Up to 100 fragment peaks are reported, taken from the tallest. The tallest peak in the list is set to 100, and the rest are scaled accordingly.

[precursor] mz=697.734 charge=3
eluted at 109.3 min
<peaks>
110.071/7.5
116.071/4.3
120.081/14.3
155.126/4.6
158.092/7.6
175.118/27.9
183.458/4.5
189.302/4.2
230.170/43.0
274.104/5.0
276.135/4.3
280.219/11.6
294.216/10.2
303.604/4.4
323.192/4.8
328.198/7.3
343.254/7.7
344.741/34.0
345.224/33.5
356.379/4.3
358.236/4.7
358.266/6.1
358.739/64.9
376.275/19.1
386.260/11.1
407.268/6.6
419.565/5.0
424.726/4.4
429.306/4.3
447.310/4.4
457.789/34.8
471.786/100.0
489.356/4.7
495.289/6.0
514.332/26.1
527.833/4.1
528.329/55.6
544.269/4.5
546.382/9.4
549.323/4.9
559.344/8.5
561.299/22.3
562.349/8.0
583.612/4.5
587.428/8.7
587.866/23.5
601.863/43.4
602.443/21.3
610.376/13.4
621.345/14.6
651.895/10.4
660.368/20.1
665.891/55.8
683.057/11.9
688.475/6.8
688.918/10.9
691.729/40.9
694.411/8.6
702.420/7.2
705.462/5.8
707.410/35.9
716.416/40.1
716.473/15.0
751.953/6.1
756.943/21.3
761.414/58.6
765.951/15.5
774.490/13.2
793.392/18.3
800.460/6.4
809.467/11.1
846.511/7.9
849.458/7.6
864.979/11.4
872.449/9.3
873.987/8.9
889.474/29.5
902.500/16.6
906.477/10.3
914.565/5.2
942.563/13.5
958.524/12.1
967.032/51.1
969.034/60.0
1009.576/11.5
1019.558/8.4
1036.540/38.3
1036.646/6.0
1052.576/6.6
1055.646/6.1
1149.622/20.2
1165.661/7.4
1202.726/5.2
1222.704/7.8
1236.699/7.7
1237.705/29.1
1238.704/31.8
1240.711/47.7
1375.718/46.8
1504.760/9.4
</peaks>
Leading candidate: (+229.16)-K(+229.16)EPELFQTVSEGLR
Match probability: 99%
Not ruled out: none
Formula: C88[13C]8H157N21[15N]2O28 | Calculated monoisotopic mass: 2090.1777 Da | Intensity explained: 58% | Cleavages seen: 13 of 13 | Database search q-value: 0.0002 | Source protein: EH domain-containing protein 1 (MAP4K2, A0ABI8AQW1) | Residues: 27-40 | Species: Felis catus | Measured neutral mass: 2090.180 Da
Identified fragments: 120.081 [F immonium] | 158.092 [y1-17] | 175.118 [y1] | 230.170 [cleaved tag] | 274.104 [internal SEG] | 276.135 [internal FQ] | 294.216 [b1^2] | 328.198 [y3-17] | 345.224 [y3] | 358.739 [b2^2] | 407.268 [b3^2] | 471.786 [b4^2] | 528.329 [b5^2] | 544.269 [y5-17] | 561.299 [y5] | 587.428 [b1] | 601.863 [b6^2] | 660.368 [y6] | 665.891 [b7^2] | 688.475 [a2] | 691.729 [prec-18^3] | 707.410 [b8-18^2] | 716.416 [b8^2] | 716.473 [b2] | 756.943 [b9-18^2] | 761.414 [y7] | 765.951 [b9^2] | 800.460 [b10-18^2] | 809.467 [b10^2] | 864.979 [b11-18^2] | 872.449 [y8-17] | 873.987 [b11^2] | 889.474 [y8] | 902.500 [b12^2] | 914.565 [a4] | 942.563 [b4] | 1036.540 [y9] | 1055.646 [b5] | 1149.622 [y10] | 1202.726 [b6] | 1375.718 [y12] | 1504.760 [y13]

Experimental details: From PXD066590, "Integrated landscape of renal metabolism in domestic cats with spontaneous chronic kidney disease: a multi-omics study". The sample was taken from Felis catus. Sample conditions: material: kidney medulla. Proteins were subjected to digestion with trypsin. Instrument for these spectra: Orbitrap Fusion Lumos.